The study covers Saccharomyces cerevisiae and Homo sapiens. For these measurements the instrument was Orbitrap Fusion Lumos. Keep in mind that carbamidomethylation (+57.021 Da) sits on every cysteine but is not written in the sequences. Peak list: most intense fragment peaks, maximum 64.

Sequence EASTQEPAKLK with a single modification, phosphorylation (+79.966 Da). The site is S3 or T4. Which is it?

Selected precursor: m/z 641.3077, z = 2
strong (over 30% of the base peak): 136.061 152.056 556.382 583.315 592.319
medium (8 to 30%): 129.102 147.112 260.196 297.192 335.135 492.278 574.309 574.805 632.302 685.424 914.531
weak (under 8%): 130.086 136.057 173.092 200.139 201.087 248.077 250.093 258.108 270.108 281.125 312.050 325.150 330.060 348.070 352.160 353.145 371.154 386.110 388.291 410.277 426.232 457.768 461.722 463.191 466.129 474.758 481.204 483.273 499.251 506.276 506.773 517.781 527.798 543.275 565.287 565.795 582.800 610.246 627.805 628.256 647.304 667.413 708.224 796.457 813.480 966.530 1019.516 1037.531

The peptide is EAS(ph)TQEPAKLK; the site is S3. With the modification on S3 there is a fit to y8++ at 457.768 and y8 at 914.531; with it on T4 there is not.

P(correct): 99%
Annotated peaks: 129.10 [y1-H2O] | 130.09 [y1-NH3] | 147.11 [y1] | 173.09 [a2] | 201.09 [b2] | 260.20 [y2] | 270.11 [b3-H3PO4] | 297.19 [int. PAK] | 371.15 [b4-H3PO4] | 388.29 [y3] | 410.28 [int. PAKL] | 426.23 [int. EPAK] | 457.77 [y8++] | 492.28 [y9-H3PO4++] | 527.80 [y10-H3PO4++] | 556.38 [y5] | 592.32 [parent-H3PO4++] | 628.26 [b6-H3PO4] | 632.30 [parent-H2O++] | 667.41 [y6-H2O] | 685.42 [y6] | 708.22 [b6-H2O] | 796.46 [y7-NH3] | 813.48 [y7] | 914.53 [y8] | 1037.53 [b10-H3PO4]